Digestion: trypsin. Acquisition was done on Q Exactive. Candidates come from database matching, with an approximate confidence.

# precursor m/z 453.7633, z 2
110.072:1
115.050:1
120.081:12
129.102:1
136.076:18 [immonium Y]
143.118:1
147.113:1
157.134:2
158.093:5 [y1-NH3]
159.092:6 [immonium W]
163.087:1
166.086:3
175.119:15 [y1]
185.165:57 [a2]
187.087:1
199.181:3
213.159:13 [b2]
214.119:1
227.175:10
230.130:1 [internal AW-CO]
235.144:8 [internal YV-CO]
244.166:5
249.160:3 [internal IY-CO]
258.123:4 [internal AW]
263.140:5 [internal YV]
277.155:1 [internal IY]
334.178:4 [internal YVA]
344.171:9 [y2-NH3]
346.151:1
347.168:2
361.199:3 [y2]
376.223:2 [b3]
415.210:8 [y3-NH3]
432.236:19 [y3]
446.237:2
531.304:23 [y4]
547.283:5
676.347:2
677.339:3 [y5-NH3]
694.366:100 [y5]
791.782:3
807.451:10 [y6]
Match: VIYVAWR
How sure: 99%
Modified residues: none
Theoretical neutral mass: 905.5123 Da
Neutral mass: 905.512 Da
Order not fixed by the main ion series: none